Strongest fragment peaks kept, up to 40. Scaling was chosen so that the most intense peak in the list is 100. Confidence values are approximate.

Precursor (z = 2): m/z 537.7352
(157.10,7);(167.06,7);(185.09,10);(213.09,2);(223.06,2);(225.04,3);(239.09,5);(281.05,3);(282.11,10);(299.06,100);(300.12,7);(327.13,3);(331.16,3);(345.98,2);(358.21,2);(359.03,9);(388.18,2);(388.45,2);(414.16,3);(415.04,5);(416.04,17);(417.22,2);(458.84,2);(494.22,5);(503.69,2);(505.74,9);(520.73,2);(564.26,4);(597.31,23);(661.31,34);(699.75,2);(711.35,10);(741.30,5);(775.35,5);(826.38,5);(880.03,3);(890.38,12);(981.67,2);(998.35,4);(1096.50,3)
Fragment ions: 417.22 [y3+], 564.26 [y4+], 661.31 [y5+], 331.16 [y5++], 775.35 [y6+], 388.18 [y6++], 890.38 [y7+], 494.22 [y8++], 185.09 [b2+], 300.12 [b3+], 414.16 [b4+], 597.31 [y5-CH4SO+], 711.35 [y6-CH4SO+], 826.38 [y7-CH4SO+], 282.11 [b3-H2O+], 157.10 [a2+], 505.74 [precursor-CH4SO++], 327.13 [PDN internal]
Peptide: SPDNPM[+15.9949]NQR
Confidence: 99%
Mods: oxidation on M6; Calculated monoisotopic mass: 1073.4560 Da; Mass error: -0.1 ppm; Intensity explained: 45%; From protein: Coiled-coil domain-containing protein 124 (Ccdc124, Q9D8X2); Protein positions: 201-209; Taxon: Mus musculus; Neutral mass: 1073.456 Da

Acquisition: Sample origin: Mus musculus. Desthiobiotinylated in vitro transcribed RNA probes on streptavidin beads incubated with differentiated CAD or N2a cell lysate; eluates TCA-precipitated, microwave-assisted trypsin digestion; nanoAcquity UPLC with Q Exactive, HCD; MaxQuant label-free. Recorded for this sample: material: RNA pull-down eluate from differentiated neuronal cell lysate; extract: desthiobiotinylated RNA affinity purification. Proteolysis: trypsin. The measurements were made on Q Exactive HF. The software merged each recognised isotope cluster into one peak at charge 1.